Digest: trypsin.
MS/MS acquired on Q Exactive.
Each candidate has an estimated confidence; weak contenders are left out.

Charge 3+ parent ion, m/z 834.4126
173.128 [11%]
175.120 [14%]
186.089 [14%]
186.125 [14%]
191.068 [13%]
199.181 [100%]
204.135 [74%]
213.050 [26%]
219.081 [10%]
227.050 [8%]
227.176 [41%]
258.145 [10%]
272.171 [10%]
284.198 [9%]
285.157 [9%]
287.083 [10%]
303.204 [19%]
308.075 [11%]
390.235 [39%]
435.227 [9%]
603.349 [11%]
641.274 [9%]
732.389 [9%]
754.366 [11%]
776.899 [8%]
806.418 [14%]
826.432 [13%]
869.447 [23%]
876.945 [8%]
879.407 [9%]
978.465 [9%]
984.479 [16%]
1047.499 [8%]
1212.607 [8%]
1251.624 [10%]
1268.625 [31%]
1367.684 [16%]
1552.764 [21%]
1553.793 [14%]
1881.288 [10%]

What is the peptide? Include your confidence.
ILGSC[Carbamidomethyl]M[Oxidation]ATVGQVGNLDHENVSVGK
How sure: firm

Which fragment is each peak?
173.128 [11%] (none)
175.120 [14%] (none)
186.089 [14%] (int(GQ))
186.125 [14%] (y2-H2O)
191.068 [13%] (none)
199.181 [100%] (a2)
204.135 [74%] (y2)
213.050 [26%] (none)
219.081 [10%] (int(M[Oxidation]A))
227.050 [8%] (none)
227.176 [41%] (b2)
258.145 [10%] (int(LGS))
272.171 [10%] (none)
284.198 [9%] (b3)
285.157 [9%] (int(VGQ))
287.083 [10%] (none)
303.204 [19%] (y3)
308.075 [11%] (int(C[Carbamidomethyl]M[Oxidation]))
390.235 [39%] (y4)
435.227 [9%] (y8²⁺)
603.349 [11%] (y6)
641.274 [9%] (none)
732.389 [9%] (y7)
754.366 [11%] (none)
776.899 [8%] (y15²⁺)
806.418 [14%] (none)
826.432 [13%] (y16²⁺)
869.447 [23%] (y8)
876.945 [8%] (y17²⁺)
879.407 [9%] (none)
978.465 [9%] (none)
984.479 [16%] (y9)
1047.499 [8%] (b20-H2O²⁺)
1212.607 [8%] (none)
1251.624 [10%] (none)
1268.625 [31%] (y12)
1367.684 [16%] (y13)
1552.764 [21%] (y15)
1553.793 [14%] (none)
1881.288 [10%] (none)

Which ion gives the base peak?
m/z 199.181 = a2; the first 2 residues (IL), charge 1+, minus CO.